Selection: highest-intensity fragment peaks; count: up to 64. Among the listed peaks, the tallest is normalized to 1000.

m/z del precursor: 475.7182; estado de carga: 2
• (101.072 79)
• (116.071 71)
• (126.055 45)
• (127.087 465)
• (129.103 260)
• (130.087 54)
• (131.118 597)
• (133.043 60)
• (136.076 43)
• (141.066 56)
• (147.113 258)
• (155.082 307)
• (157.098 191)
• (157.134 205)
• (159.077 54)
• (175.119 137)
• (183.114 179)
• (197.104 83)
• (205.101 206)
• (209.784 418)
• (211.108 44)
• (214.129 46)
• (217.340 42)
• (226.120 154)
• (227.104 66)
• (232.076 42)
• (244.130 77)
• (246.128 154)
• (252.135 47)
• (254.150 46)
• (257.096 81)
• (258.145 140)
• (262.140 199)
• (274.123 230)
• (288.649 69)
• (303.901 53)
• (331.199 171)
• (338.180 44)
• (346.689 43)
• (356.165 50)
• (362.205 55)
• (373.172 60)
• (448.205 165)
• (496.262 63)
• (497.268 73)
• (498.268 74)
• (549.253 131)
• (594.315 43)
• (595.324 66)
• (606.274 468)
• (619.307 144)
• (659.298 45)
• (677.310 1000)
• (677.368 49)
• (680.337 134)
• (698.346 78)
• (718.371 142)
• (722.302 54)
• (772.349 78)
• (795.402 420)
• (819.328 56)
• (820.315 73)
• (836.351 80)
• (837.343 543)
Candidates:
* LC[Carbamidomethyl]AGTGEN[Deamidated]K (99%)
Molecular formula: C37H63N11O16S; Intensity explained: 40%; Backbone bonds with an ion: 7 of 8; From protein: Lactotransferrin (LTF, P02788); Position in protein: 191-199; Organism: Homo sapiens
Assigned peaks: y(1)-H2O at 129.103, y(1)-NH3 at 130.087, Imm-C(cam) at 133.043, y(1) at 147.113, y(2)-H2O at 244.130, a(2) at 246.128, y(2) at 262.140, b(2) at 274.123, y(3)-H2O at 373.172, y(4) at 448.205, y(5) at 549.253, y(6) at 606.274, y(7)-H2O at 659.298, y(7) at 677.310, y(8)-H2O at 819.328, y(8)-NH3 at 820.315, y(8) at 837.343

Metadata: Sample species: Homo sapiens. Sample conditions: material: stimulated saliva; extract: LysC and trypsin digest; method: nano-LC C18 reversed phase, Q Exactive HF, top12 DDA HCD. The digesting enzyme was trypsin. Ion dissociation was performed by HCD.